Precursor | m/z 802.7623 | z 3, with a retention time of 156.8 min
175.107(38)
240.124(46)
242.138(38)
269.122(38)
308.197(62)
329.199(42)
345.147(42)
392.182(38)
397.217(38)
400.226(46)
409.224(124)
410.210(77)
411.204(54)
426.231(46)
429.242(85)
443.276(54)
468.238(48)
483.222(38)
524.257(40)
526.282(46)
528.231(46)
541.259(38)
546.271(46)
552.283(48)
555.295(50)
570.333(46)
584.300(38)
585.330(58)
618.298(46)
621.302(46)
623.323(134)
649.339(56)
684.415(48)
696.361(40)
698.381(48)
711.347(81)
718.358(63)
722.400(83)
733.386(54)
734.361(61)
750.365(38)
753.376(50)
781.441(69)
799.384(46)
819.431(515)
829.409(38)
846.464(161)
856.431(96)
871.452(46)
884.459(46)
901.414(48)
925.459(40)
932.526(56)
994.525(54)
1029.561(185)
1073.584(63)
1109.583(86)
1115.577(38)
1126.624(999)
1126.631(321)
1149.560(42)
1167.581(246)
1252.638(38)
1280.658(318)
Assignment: AKEAPAAGGATGGAGIPPIPVVDFSR [0.90]
Modifications: none; Calculated monoisotopic mass: 2405.2703 Da; Matched intensity: 53%; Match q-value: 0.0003; Observed mass: 2405.265 Da
Peak assignments:
409.224 y_3
623.323 y_5
819.431 y_7
932.526 y_8
1029.561 y_9
1126.624 y_10
884.459 y_19++
400.226 b_4
696.361 b_8
753.376 b_9
925.459 b_11
1167.581 b_15
584.300 b_15++
1280.658 b_16
1109.583 y_10-NH3
555.295 y_10-NH3++
1149.560 b_15-H2O
308.197 int(IPP)

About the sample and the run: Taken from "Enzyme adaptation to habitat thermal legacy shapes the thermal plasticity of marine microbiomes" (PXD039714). The sample: organism: marine sediment microbial community; material: marine sediment proteome. The sample was digested using trypsin. The instrument used was TripleTOF 5600.